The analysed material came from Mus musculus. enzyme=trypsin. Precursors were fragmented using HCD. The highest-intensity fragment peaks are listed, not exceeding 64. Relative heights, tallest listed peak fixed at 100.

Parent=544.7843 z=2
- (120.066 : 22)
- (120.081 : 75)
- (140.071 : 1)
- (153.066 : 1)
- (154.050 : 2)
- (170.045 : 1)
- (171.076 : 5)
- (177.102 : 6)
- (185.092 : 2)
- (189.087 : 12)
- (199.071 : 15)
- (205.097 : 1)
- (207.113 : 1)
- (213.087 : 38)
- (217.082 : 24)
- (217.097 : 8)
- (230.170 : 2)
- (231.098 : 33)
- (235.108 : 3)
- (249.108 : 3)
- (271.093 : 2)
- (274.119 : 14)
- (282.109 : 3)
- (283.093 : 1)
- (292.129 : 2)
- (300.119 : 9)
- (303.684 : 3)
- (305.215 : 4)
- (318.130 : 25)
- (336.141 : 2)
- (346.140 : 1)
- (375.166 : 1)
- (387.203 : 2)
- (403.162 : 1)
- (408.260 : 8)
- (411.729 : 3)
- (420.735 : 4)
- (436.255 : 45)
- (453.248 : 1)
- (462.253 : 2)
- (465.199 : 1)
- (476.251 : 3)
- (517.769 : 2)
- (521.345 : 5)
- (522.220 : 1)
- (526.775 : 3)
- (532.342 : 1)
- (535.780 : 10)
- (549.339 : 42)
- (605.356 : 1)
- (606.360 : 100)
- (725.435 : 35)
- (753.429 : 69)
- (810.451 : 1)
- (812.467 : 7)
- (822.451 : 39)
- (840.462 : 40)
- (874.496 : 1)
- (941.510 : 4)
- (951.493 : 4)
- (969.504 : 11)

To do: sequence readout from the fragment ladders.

From precursor m/z 544.7843 and charge 2+, the neutral mass comes to 1087.554 Da.

From the C-terminus, the y series, with water plus one proton (19.018) as its origin:
y1 120.066: +101.048 = T
y2 249.108: +129.042 = E
y3 336.141: +87.033 = S
Intact peptide (MH+) less the final y ion: 752.42 = an unread stretch

b series | from N-terminus | start H+ (1.007):
b1 436.255: +435.248 = M with the terminal +304.21
b2 549.339: +113.084 = L/I
b3 606.360: +57.021 = G
b4 753.429: +147.069 = F
b5 840.462: +87.033 = S
b6 969.504: +129.042 = E
Step from the final b ion to the whole peptide (MH+ - H2O): 101.05 = T

The peptide assignment is (+304.21)-MIGFSET, for which the calculated mass is 1087.554 Da. The masses do not tell L from I, so that choice is not read from the ladders.

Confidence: 0.99
Annotation: 120.066 [y1], 249.108 [y2], 336.141 [y3], 436.255 [b1], 549.339 [b2], 606.360 [b3], 753.429 [b4], 840.462 [b5], 969.504 [b6], 231.098 [y2-H2O], 318.130 [y3-H2O], 465.199 [y4-H2O], 522.220 [y5-H2O], 822.451 [b5-H2O], 951.493 [b6-H2O], 408.260 [a1], 521.345 [a2], 725.435 [a4], 812.467 [a5], 941.510 [a6], 535.780 [precursor-H2O(2+)], 177.102 [internal-GF-CO], 189.087 [internal-SE-CO], 199.071 [internal-SE-H2O], 205.097 [internal-GF], 207.113 [internal-FS-CO], 217.082 [internal-SE], 217.097 [internal-FS-H2O], 235.108 [internal-FS], 274.119 [internal-GFS-H2O], 292.129 [internal-GFS], 120.081 [imm(F)], 305.215 [tag ion]